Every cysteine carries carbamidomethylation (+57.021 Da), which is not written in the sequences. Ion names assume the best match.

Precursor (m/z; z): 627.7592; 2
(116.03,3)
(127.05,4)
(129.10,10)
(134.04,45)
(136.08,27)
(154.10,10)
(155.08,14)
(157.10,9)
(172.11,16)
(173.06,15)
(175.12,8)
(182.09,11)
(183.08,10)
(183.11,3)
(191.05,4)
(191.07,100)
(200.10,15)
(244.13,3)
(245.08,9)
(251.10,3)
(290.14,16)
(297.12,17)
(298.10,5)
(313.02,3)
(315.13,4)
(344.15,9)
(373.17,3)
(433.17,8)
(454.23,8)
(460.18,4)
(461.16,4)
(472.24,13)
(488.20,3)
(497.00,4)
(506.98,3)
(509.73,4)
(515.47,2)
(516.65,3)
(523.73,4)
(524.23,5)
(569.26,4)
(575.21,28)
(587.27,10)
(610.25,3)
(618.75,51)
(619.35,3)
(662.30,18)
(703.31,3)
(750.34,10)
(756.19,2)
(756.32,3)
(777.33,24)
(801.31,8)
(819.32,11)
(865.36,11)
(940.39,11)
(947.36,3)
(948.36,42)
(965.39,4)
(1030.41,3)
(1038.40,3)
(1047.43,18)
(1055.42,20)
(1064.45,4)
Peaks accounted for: 134.04 [y1], 191.07 [y2], 290.14 [y3], 662.30 [y6], 777.33 [y7], 940.39 [y8], 1055.42 [y9], 200.10 [b2], 315.13 [b3], 965.39 [b8], 1064.45 [b9], 116.03 [y1-H2O], 173.06 [y2-H2O], 1038.40 [y9-NH3], 182.09 [b2-H2O], 183.08 [b2-NH3], 297.12 [b3-H2O], 298.10 [b3-NH3], 460.18 [b4-H2O], 461.16 [b4-NH3], 575.21 [b5-H2O], 819.32 [b7-NH3], 948.36 [b8-NH3], 1047.43 [b9-NH3], 523.73 [b9-H2O²⁺], 172.11 [a2], 618.75 [p-H2O²⁺], 129.10 [internal-VG-CO], 157.10 [internal-VG], 244.13 [internal-DK], 245.08 [internal-DE], 344.15 [internal-DEV], 373.17 [internal-KDE], 472.24 [internal-KDEV], 488.20 [internal-DKDE], 136.08 [immonium Y], 524.23 [b9-H2O²⁺+i]
Proposed peptide: QADYDKDEVGD (very high)
PTMs: none
Backbone bonds with an ion: 7 of 10
From protein: Thrombospondin-2 (THBS2, P35442)
Protein positions: 764-774
Observed mass: 1253.504 Da
Order not fixed by the main ion series: Q1-A2, K6-E8

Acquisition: organism=Homo sapiens. The method of fragmentation was HCD.